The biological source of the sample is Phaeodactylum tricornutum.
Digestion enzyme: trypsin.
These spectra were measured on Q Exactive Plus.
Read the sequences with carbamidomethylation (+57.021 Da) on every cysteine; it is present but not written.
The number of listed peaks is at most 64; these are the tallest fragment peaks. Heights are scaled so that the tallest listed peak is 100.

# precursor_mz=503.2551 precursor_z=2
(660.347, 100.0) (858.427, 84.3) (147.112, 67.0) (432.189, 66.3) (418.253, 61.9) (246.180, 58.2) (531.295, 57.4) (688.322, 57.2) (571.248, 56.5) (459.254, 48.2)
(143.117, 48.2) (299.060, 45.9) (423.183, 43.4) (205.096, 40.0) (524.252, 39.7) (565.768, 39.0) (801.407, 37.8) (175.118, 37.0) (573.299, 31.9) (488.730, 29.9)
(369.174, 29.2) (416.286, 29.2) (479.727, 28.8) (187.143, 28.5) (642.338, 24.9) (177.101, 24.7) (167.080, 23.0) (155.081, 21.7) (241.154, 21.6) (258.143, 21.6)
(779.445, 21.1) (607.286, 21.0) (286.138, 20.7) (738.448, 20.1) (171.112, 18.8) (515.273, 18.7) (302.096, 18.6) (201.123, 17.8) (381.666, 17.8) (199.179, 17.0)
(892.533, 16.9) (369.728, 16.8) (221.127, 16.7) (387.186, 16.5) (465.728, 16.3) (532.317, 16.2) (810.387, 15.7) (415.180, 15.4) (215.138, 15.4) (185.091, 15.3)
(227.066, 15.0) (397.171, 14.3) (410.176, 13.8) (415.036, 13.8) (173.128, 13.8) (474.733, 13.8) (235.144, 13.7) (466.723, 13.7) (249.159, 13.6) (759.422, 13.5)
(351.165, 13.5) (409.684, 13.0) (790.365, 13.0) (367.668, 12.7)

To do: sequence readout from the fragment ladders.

The precursor ion at m/z 503.2551 carries charge 2+, so its neutral mass is 1004.496 Da.

y series read C-terminus first; origin at water plus a proton (19.018):
y1 147.112: +128.094 = K
y? 459.254: +312.142 = a gap that this step does not resolve
y? 573.299: +114.045 = N
y? 688.322: +115.023 = D
y? 801.407: +113.085 = L/I
y? 858.427: +57.020 = G
What is left from the last y ion to MH+: 147.08 = F

From these steps alone: FGLDN[312.142 Da]K. Read L as L or I.

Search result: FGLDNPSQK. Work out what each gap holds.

312.142: PSQ, 312.143 by calculation
Calculated mass 1004.493 Da; observed 1004.496 Da.

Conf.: 99%
Peaks accounted for:
mz,ion
147.11,y1
459.25,y4
573.30,y5
688.32,y6
801.41,y7
858.43,y8
205.10,b2
258.14,y2-NH3
221.13,y4-H2O^2+
177.10,a2
286.14,int. GLD